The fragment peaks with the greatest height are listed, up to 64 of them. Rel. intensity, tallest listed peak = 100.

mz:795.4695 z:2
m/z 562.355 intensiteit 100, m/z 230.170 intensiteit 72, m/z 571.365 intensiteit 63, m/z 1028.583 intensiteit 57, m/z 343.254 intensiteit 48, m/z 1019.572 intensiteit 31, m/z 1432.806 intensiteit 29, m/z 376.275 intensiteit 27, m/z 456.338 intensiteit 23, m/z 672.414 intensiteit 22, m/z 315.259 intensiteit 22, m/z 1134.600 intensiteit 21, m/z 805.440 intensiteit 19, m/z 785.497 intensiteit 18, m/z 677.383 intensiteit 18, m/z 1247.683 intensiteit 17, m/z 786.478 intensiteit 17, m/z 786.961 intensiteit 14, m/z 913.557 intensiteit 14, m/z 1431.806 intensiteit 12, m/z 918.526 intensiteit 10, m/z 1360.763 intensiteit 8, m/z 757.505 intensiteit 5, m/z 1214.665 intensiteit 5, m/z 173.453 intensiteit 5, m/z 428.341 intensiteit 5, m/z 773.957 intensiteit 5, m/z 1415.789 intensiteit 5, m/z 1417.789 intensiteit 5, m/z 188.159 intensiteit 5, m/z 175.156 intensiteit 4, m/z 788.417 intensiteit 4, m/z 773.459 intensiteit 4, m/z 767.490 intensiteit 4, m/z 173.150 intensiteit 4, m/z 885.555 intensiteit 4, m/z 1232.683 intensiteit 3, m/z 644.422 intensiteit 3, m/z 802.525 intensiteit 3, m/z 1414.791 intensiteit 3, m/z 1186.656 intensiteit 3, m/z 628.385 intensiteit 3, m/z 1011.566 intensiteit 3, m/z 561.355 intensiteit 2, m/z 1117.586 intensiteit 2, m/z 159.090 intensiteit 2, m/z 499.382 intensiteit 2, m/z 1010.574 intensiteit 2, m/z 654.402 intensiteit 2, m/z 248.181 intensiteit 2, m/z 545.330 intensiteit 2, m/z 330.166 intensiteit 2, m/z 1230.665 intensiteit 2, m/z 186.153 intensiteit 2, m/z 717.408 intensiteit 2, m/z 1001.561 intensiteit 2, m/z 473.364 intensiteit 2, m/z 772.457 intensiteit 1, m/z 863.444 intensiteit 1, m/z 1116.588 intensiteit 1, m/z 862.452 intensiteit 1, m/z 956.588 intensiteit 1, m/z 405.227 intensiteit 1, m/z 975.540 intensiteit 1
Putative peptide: [TMT6plex]-LIDTLQDWK[TMT6plex] (confident)
Mods: a TMT 6/10/11-plex tag on the N-terminus and a TMT 6/10/11-plex tag on K9 | Elemental formula: C68[13C]8H122N14[15N]2O20 | Mass error: +0.9 ppm | Matched intensity: 82% | Bond coverage: 8 of 8 | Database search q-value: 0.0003 | Precursor neutral mass: 1588.924 Da | Residues the ladder does not order: none
What each peak is: 376.275 is y1 | 562.355 is y2 | 677.383 is y3 | 805.440 is y4 | 918.526 is y5 | 1019.572 is y6 | 1134.600 is y7 | 1247.683 is y8 | 343.254 is b1 | 456.338 is b2 | 571.365 is b3 | 672.414 is b4 | 785.497 is b5 | 913.557 is b6 | 1028.583 is b7 | 1214.665 is b8 | 545.330 is y2-NH3 | 788.417 is y4-NH3 | 1001.561 is y6-H2O | 1116.588 is y7-H2O | 1230.665 is y8-NH3 | 654.402 is b4-H2O | 767.490 is b5-H2O | 1010.574 is b7-H2O | 1011.566 is b7-NH3 | 315.259 is a1 | 428.341 is a2 | 644.422 is a4 | 757.505 is a5 | 885.555 is a6 | 786.961 is precursor-NH3 2+ | 330.166 is internal-IDT | 159.090 is Imm-W | 230.170 is intact tag

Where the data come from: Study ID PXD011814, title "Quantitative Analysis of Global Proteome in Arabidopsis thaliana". The sample was prepared from Arabidopsis thaliana. Experimental condition: material: seedling. The enzyme used for digestion was trypsin. Precursors were fragmented using HCD; instrument: Q Exactive.